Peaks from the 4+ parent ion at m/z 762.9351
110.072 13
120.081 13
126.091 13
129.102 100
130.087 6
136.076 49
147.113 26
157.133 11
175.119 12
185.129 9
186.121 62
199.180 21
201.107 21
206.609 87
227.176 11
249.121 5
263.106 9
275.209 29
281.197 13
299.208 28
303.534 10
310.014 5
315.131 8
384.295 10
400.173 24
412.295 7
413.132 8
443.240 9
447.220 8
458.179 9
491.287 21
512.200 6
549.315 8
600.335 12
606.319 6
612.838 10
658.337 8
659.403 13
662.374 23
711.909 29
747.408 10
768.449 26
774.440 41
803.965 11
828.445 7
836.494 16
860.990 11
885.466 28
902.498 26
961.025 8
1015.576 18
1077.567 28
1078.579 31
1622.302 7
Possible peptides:
1) GKLIGYDIHLNVVLANAELLQDGEVVKK: firm, 99%
Modifications: none
Chemical formula: C138H230N36O41
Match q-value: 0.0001
Neutral mass: 3047.711 Da
Residues the ladder does not order: G1-K2, G5-D7, I8-N11, A17-E18, G23-V26
Annotated peaks:
ion	m/z
y1	147.11
y2	275.21
y6	659.40
y7	774.44
y8	902.50
y9	1015.58
b2	186.12
b3	299.21
b4	412.30
b7	747.41
b11(2+)	612.84
b12(2+)	662.37
b13(2+)	711.91
b14(2+)	768.45
b15(2+)	803.97
b16(2+)	860.99
b18(2+)	961.03
y1-H2O	129.10
y1-NH3	130.09
y8-NH3	885.47
y8-NH3(2+)	443.24
b3-H2O	281.20
a4	384.30
LA-CO internal	157.13
LA internal	185.13
LI-CO internal	199.18
LI internal	227.18
NAE internal	315.13
imm(H)	110.07
imm(Y)	136.08

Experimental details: Species of origin: Pyrococcus furiosus. The sample: material: His-tag affinity eluate from cell lysate; genotype: His-tagged rpoD (RNA polymerase subunit D); treatment: pulldown bait: His-tagged RNA polymerase; time: 12 hours growth; medium: half-strength SME with yeast extract, peptone, pyruvate; setting: 95 °C, anaerobic. For digestion, trypsin was used. MS/MS acquired on Q Exactive HF.